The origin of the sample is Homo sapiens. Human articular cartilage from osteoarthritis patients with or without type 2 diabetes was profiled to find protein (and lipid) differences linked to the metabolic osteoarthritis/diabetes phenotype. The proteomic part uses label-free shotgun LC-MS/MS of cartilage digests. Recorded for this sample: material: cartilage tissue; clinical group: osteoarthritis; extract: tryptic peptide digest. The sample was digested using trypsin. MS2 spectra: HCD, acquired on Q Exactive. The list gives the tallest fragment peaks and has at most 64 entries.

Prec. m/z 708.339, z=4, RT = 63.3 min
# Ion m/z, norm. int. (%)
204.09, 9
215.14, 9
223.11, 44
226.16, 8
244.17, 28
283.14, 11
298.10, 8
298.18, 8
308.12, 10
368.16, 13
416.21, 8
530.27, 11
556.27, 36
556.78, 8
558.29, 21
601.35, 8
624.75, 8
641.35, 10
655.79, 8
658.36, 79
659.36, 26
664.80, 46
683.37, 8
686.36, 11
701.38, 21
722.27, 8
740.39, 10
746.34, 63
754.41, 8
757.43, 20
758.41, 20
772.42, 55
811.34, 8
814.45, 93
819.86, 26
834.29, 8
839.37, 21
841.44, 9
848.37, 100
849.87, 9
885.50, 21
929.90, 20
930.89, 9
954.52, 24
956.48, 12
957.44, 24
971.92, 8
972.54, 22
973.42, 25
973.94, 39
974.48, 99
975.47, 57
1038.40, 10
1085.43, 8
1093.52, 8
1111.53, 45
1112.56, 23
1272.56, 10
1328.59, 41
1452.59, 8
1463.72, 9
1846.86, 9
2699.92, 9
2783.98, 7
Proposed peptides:
#1 LTTGKEAALSYGFYGC(+57.02)HC(+57.02)GVGGRGSPK: 99%
Formula: C122H188N36O38S2
Explained intensity: 72%
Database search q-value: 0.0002
From protein: Phospholipase A2, membrane associated (PLA2G2A, P14555)
Species: Homo sapiens
Ion assignments: 215.14 = b2, 226.16 = y2-H2O, 244.17 = y2, 298.10 = int. C(+57.02)H, 298.18 = b3-H2O, 308.12 = int. SYG, 368.16 = int. YGF, 416.21 = int. TGKE, 556.27 = y11++, 601.35 = y6, 641.35 = y7-NH3, 655.79 = y13-H2O++, 658.36 = y7, 664.80 = y13++, 683.37 = b7-H2O, 701.38 = b7, 740.39 = y8-NH3, 746.34 = y14++, 754.41 = b8-H2O, 757.43 = y8, 772.42 = b8, 811.34 = y15-NH3++, 814.45 = y9, 819.86 = y15++, 839.37 = y16-H2O++, 848.37 = y16++, 885.50 = b9, 929.90 = y17++, 954.52 = b10-H2O, 956.48 = y10-H2O, 957.44 = y10-NH3, 972.54 = b10, 973.42 = y18++, 974.48 = y10, 1093.52 = y11-H2O, 1111.53 = y11, 1328.59 = y13